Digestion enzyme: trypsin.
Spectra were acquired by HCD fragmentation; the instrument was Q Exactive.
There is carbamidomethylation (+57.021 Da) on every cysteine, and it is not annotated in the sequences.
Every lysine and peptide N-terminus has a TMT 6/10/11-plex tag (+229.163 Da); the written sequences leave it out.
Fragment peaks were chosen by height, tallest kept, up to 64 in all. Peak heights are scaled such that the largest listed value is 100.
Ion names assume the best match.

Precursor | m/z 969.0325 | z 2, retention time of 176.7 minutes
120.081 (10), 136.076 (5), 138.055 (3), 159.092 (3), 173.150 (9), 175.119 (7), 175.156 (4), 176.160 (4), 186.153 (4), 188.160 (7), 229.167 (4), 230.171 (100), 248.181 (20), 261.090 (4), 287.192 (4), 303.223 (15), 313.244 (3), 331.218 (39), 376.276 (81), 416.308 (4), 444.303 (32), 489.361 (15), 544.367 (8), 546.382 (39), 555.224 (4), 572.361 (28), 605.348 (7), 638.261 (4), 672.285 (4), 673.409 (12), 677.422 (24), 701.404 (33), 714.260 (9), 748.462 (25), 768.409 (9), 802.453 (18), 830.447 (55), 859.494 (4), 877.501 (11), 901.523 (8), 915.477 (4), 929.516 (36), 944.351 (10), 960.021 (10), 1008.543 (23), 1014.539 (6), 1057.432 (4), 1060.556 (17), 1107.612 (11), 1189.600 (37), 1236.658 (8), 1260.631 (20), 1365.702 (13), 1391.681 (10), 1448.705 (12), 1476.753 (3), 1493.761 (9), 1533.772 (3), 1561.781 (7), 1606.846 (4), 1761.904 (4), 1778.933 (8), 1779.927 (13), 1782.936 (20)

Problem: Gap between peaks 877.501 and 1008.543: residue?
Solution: Here the gap is 131.042, a match for methionine (M) with its residue mass of 131.040.

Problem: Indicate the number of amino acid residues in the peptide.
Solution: 13 residues in total.

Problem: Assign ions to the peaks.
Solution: y1 +K at 376.276, y2 +I at 489.361, y3 +G at 546.382, y4 +M at 677.422, y5 +A at 748.462, y6 +E at 877.501, y7 +M at 1008.543, y8 +V at 1107.612, y9 +E at 1236.658, y10 +E at 1365.702, y11 +Q at 1493.761, y12 +L at 1606.846, b1 +T at 331.218, b2 +L at 444.303, b3 +Q at 572.361, b4 +E at 701.404, b5 +E at 830.447, b6 +V at 929.516, b7 +M at 1060.556, b8 +E at 1189.600, b9 +A at 1260.631, b10 +M at 1391.681, b11 +G at 1448.705, b12 +I at 1561.781, y6-H2O at 859.494, a1 at 303.223, a2 at 416.308, a3 at 544.367, a4 at 673.409, a5 at 802.453, a6 at 901.523, precursor-H2O++ at 960.021, internal ME at 261.090, cleaved tag at 230.171

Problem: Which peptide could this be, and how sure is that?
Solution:
1) TLQEEVMEAMGIK - very high, 99%

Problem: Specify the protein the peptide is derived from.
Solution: Large ribosomal subunit protein uL24m (MRPL24, Q96A35), residues 193 to 205.

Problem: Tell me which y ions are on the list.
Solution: y1, y2, y3, y4, y5, y6, y7, y8, y9, y10, y11 and y12.

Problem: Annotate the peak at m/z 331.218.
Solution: Assignment for m/z 331.218: b1, i.e. the first residue (T), charge 1+.

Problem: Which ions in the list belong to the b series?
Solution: b1, b2, b3, b4, b5, b6, b7, b8, b9, b10, b11 and b12.